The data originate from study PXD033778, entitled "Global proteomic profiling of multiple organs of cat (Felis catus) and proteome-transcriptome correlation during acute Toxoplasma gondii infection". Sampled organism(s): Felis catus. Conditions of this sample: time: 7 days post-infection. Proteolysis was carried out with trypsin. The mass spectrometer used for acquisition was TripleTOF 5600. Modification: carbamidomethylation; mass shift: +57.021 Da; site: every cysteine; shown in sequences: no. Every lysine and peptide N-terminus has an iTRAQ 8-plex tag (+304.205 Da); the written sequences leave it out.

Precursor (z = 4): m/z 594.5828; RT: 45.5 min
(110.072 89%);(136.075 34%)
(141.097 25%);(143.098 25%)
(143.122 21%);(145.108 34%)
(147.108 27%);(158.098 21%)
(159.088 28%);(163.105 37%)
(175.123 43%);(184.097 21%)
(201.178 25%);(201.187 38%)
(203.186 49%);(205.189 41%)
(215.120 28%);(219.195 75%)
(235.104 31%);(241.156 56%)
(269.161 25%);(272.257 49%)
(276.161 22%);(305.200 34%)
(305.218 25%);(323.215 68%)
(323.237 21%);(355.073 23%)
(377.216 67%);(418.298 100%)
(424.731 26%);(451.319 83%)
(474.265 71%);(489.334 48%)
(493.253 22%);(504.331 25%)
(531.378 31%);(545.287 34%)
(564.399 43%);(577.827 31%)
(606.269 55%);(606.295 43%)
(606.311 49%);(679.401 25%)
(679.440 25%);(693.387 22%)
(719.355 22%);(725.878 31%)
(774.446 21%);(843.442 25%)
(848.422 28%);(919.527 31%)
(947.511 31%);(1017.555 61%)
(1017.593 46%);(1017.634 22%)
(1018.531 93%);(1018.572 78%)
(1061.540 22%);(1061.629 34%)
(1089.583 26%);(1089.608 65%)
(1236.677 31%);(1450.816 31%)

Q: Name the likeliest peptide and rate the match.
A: RGSEGGVAAFVDFVDIK
Assignment confidence: 0.99

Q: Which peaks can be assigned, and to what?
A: b6(2+) 424.73, y1 451.32, b7(2+) 474.27, y2 564.40, y9(2+) 679.40, y3 679.44, b12(2+) 725.88, a7 919.53, b7 947.51, b8 1018.57, b9 1089.58, b10 1236.68

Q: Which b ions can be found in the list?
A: b6, b7, b8, b9, b10 and b12.

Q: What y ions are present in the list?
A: y1, y2, y3 and y9.

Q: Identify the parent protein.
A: Spen family transcriptional repressor (SPEN, A0ABI8ANQ0), residues 41 to 57.

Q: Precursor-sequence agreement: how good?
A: -3.6 ppm, based on a calculated m/z of 594.5849.